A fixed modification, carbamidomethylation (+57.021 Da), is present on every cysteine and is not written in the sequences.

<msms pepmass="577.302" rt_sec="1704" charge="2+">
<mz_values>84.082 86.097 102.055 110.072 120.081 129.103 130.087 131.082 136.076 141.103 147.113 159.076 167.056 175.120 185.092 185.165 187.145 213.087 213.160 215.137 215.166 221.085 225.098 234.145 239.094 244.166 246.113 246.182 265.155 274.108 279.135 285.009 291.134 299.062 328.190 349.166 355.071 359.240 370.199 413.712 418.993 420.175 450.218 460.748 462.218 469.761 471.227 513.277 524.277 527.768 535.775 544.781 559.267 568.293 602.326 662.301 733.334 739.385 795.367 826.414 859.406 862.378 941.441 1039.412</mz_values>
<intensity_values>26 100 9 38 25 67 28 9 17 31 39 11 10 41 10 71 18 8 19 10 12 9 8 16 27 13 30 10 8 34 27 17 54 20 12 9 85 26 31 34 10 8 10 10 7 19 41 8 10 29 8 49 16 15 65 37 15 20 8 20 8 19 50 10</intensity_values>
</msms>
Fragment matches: immonium L/I 86.10, immonium H 110.07, y1 175.12, a2 185.17, b2 213.16, internal SH 225.10, b3 328.19, y3 359.24, y7++ 370.20, y8++ 413.71, y9-H2O++ 462.22, y9++ 471.23, y10++ 527.77, precursor-H2O++ 568.29, y6 602.33, y7 739.39, b8 795.37, y8 826.41, y9 941.44
Top candidate: VIDSHGADALR
Chance of being right: 99%
Formula: C48H80N16O17
Share of listed intensity explained: 41%
Bond coverage: 7 of 10
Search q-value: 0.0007
From protein: isoleucine--tRNA ligase (ILERS, D7FTL9)

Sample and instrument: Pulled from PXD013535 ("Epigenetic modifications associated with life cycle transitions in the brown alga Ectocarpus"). Source species: Ectocarpus siliculosus. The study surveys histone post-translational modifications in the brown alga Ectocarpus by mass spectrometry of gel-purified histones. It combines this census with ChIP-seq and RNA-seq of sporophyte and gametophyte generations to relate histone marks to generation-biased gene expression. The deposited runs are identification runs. Sample conditions: strain: Ec32; material: histones from isolated nuclei; extract: acid-extracted histones, SDS-PAGE gel band, protease digest. Cleavage enzyme: trypsin. The instrument in this experiment was Q Exactive HF-X; ions were fragmented by HCD.